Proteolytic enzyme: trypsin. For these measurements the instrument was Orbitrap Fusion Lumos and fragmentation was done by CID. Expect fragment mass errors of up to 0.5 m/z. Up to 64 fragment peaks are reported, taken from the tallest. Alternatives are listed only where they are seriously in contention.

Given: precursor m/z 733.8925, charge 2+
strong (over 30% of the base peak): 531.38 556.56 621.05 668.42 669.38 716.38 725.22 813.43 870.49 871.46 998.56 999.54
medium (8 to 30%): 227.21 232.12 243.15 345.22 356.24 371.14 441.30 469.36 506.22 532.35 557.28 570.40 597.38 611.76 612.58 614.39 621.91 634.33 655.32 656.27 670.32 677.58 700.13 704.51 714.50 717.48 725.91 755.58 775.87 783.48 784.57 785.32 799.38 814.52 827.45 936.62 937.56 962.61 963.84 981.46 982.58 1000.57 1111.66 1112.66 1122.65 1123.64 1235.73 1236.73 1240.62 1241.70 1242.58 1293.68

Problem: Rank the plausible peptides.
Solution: {"ILELQSDHWIGR": 0.99}

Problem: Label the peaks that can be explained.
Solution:
227.21 b(2)
232.12 y(2)
345.22 y(3)
356.24 b(3)
441.30 a(4)
469.36 b(4)
531.38 y(4)
532.35 y(4) iso1
556.56 y(9)++
597.38 b(5)
621.05 y(10)++
668.42 y(5)
669.38 y(5) iso1
677.58 y(11)++
725.22 p-H2O++
783.48 y(6)
799.38 b(7)
870.49 y(7)
871.46 y(7) iso1
936.62 b(8)
937.56 b(8) iso1
998.56 y(8)
999.54 y(8) iso1
1111.66 y(9)
1122.65 b(9)
1235.73 b(10)
1236.73 b(10) iso1
1240.62 y(10)

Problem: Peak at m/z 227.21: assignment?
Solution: Ion b(2) is the peak at m/z 227.21: the first 2 residues (IL), charge 1+.

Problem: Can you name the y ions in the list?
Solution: y2, y3, y4, y5, y6, y7, y8, y9, y10 and y11.

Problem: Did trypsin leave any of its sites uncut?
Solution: Zero missed sites.